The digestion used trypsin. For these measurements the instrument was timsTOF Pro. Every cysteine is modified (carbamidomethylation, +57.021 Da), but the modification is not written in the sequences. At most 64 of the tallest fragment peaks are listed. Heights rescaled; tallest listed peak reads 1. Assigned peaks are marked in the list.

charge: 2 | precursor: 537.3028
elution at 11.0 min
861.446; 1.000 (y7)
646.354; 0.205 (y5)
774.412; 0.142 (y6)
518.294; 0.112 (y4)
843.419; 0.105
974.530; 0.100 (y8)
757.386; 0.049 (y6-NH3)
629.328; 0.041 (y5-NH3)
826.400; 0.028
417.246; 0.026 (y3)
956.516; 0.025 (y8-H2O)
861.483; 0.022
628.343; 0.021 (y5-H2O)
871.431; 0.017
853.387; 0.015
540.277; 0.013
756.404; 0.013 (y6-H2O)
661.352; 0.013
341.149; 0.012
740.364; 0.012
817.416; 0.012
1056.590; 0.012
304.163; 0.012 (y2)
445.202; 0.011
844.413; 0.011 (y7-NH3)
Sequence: VISQQTLER (firm)
Modified residues: none
Calculated mass: 1072.5877 Da
Share of listed intensity explained: 87%
Bonds covered: 7 of 8